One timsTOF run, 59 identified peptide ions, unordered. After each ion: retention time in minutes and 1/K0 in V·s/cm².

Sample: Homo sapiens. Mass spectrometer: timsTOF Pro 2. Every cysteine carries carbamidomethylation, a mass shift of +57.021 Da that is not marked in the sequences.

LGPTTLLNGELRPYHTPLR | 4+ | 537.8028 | 70.6 min | 0.887
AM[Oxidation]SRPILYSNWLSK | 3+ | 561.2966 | 64.6 min | 0.853
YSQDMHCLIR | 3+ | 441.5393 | 44.7 min | 0.797
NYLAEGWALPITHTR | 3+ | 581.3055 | 75.4 min | 0.901
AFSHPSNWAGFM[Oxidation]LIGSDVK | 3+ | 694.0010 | 76.5 min | 0.902
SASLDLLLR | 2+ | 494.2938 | 72.6 min | 0.874
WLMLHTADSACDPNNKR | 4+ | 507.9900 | 51.1 min | 0.866
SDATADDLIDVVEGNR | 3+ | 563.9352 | 78.9 min | 0.848
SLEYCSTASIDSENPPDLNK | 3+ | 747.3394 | 61.6 min | 0.976
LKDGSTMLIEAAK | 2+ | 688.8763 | 50.0 min | 1.032
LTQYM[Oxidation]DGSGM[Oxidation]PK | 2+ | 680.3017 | 31.7 min | 0.973
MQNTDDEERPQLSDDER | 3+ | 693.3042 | 36.6 min | 0.943
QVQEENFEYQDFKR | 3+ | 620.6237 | 51.6 min | 0.901
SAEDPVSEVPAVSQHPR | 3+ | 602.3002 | 50.2 min | 0.910
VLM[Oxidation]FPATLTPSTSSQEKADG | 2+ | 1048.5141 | 72.7 min | 1.202
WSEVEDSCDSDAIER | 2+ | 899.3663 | 52.1 min | 1.111
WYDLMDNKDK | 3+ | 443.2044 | 55.0 min | 0.781
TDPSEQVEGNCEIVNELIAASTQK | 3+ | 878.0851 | 89.5 min | 1.070
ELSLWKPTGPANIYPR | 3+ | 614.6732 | 73.2 min | 0.946
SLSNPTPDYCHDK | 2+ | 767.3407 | 34.8 min | 1.024
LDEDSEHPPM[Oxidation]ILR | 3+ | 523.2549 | 51.5 min | 0.885
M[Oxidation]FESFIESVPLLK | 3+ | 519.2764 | 93.5 min | 0.843
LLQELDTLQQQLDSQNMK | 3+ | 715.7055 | 83.3 min | 0.998
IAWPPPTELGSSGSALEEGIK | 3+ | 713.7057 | 82.6 min | 1.014
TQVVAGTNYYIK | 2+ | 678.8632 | 54.0 min | 1.005
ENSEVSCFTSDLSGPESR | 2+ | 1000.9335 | 64.3 min | 1.150
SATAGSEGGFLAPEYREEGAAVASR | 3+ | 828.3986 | 60.1 min | 0.992
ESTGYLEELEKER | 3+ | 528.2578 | 57.9 min | 0.869
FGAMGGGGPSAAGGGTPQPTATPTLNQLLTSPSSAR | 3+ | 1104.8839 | 83.4 min | 1.104
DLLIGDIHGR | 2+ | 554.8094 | 58.2 min | 0.923
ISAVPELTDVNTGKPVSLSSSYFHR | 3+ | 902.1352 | 74.3 min | 1.159
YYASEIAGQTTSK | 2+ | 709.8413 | 42.6 min | 1.001
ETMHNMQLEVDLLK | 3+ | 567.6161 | 71.6 min | 0.859
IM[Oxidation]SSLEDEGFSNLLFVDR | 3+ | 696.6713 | 91.8 min | 0.978
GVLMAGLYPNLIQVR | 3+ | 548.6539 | 91.4 min | 0.891
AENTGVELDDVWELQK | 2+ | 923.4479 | 79.0 min | 1.123
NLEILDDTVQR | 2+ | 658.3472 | 65.2 min | 0.998
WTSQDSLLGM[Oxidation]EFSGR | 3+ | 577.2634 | 71.8 min | 0.890
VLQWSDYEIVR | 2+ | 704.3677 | 75.7 min | 1.015
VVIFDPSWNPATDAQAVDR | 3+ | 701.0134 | 84.4 min | 0.978
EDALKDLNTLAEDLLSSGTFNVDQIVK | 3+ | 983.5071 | 106.4 min | 1.085
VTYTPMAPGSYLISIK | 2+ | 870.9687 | 83.9 min | 1.122
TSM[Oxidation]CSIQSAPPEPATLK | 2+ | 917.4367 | 52.3 min | 1.138
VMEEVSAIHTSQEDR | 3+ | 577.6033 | 43.2 min | 0.871
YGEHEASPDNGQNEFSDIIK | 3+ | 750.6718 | 60.2 min | 0.931
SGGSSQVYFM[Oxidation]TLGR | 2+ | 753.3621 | 58.6 min | 1.032
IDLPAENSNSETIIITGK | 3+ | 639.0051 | 72.6 min | 0.918
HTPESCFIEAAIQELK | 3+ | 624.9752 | 85.7 min | 0.906
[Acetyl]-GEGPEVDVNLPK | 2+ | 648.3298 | 69.3 min | 1.018
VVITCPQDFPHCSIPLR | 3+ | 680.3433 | 70.1 min | 0.965
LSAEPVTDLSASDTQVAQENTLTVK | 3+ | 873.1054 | 73.2 min | 1.058
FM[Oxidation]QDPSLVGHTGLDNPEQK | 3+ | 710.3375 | 55.1 min | 0.926
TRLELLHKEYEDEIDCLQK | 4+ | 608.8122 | 63.3 min | 0.898
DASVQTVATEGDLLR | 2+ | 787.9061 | 68.2 min | 1.072
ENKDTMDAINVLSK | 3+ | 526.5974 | 58.2 min | 0.799
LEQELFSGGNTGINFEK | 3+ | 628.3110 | 73.9 min | 0.968
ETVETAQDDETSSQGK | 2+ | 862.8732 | 29.6 min | 1.054
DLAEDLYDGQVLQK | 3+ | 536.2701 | 76.9 min | 0.834
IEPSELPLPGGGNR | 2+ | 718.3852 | 63.0 min | 0.998